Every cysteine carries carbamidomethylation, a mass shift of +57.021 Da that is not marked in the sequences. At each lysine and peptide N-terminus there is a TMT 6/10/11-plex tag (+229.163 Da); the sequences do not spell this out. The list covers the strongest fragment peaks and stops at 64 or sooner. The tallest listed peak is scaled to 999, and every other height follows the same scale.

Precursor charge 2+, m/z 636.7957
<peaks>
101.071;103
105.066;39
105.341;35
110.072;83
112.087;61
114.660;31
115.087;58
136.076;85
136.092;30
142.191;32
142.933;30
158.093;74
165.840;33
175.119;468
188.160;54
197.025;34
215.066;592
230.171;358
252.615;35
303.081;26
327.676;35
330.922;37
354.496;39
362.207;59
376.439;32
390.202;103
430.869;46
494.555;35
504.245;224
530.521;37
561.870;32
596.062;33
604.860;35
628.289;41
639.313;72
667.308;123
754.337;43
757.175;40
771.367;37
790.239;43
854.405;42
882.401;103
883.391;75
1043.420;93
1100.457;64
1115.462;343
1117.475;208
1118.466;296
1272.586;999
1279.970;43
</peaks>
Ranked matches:
* CNYSQSER, probability 0.99
Calculated monoisotopic mass: 1271.5767 Da
Mass error: +0.1 ppm
Share of listed intensity explained: 53%
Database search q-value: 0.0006
Taxon: Homo sapiens
Precursor neutral mass: 1271.577 Da
Assignments: y1 (175.119); y7 (883.391); b1 (390.202); b2 (504.245); b3 (667.308); b4 (754.337); b5 (882.401); y1-NH3 (158.093); a1 (362.207); a3 (639.313); a5 (854.405); precursor-NH3 2+ (628.289); precursor (1272.586); immonium Q (101.071); immonium R-NH3 (112.087); immonium Y (136.076); intact tag (230.171)

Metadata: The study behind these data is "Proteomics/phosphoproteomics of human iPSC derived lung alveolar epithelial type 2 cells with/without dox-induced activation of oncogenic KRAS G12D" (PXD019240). Source organism: Homo sapiens. Sample details: strain: iPSC line with NKX2-1 GFP and SFTPC tdTomato reporters; material: iPSC-derived alveolar epithelial type 2 cells; genotype: doxycycline-inducible KRAS G12D in AAVS1; extract: whole proteome; tmt mix: doxycycline vs vehicle. The protease here was trypsin. Instrument used: Q Exactive HF-X. Fragment peaks have been charge-reduced to 1+ wherever their charge could be determined.